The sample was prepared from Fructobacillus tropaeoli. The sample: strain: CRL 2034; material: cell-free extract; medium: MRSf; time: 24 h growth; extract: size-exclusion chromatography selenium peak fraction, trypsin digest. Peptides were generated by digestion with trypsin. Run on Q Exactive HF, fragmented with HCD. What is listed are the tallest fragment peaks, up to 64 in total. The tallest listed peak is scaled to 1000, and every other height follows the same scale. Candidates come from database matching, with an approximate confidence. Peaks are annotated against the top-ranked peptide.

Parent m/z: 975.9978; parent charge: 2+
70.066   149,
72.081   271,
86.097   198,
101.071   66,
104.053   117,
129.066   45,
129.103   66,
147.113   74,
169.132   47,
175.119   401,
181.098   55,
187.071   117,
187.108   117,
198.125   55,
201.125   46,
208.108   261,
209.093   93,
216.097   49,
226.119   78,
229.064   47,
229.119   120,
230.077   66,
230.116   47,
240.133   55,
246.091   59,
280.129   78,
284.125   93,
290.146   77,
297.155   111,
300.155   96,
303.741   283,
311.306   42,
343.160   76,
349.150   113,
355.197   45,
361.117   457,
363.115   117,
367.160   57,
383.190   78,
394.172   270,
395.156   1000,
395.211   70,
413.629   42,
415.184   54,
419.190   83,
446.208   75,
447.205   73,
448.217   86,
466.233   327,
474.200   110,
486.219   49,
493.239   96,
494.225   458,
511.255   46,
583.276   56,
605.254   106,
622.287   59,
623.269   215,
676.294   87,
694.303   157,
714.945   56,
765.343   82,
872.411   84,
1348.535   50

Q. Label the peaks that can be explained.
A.
- y1+ +R, 175.119
- y2+ +D, 290.146
- y3+ +E, 419.190
- y5+ +GE, 605.254
- y6+ +A, 676.294
- y8+ +PV, 872.411
- b2+ +QP, 226.119
- b3+ +A, 297.155
- b5+ +DV, 511.255
- b2-H2O+, 208.108
- b2-NH3+, 209.093
- b3-NH3+, 280.129
- b4-H2O+, 394.172
- b4-NH3+, 395.156
- b5-H2O+, 493.239
- b5-NH3+, 494.225
- b6-H2O+, 622.287
- b6-NH3+, 623.269
- b7-NH3+, 694.303
- b8-NH3+, 765.343
- a1+, 101.071
- a2+, 198.125
- int. AG, 129.066
- int. AD, 187.071
- int. VE-CO, 201.125
- int. VE, 229.119
- int. PAD, 284.125
- int. VEA, 300.155
- int. PADV, 383.190
- int. ADVE, 415.184
- int. PADVEA, 583.276
- imm P, 70.066
- imm V, 72.081
- imm L/I, 86.097

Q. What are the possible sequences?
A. QPADVEAALALPVAGEEDR (prob. 90%)

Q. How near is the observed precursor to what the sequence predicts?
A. The expected m/z is 975.9920, making the error +5.9 ppm.

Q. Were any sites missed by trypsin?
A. Zero.

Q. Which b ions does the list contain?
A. b2, b3 and b5.